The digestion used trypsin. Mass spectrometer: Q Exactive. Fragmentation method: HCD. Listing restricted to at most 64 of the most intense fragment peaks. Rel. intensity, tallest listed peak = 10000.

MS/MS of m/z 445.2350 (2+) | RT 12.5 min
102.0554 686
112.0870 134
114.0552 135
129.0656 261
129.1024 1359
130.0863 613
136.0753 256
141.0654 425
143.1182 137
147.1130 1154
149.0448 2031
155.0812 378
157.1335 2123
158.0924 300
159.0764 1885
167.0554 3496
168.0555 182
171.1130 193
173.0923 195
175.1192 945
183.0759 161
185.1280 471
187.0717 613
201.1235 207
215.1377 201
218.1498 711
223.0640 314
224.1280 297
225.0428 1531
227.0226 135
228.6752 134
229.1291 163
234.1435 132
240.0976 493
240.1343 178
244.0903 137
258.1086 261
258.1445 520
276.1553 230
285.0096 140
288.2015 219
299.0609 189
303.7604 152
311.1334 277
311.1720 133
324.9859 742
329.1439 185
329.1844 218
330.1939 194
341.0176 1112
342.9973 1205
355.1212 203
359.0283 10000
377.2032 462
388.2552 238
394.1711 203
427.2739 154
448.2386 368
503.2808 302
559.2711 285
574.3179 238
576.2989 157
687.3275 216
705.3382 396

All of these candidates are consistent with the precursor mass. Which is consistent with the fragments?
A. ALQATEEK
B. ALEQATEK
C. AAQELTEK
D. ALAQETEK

Best fit: B

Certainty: near certain, 99%
Peak assignments:
imm. E: 102.0554
y1-H2O+: 129.1024
y1-NH3+: 130.0863
y1+: 147.1130
a2+: 157.1335
b2+: 185.1280
y2-H2O+: 258.1445
y2+: 276.1553
y3+: 377.2032
y4+: 448.2386
y5-NH3+: 559.2711
y5+: 576.2989
y6-H2O+: 687.3275
y6+: 705.3382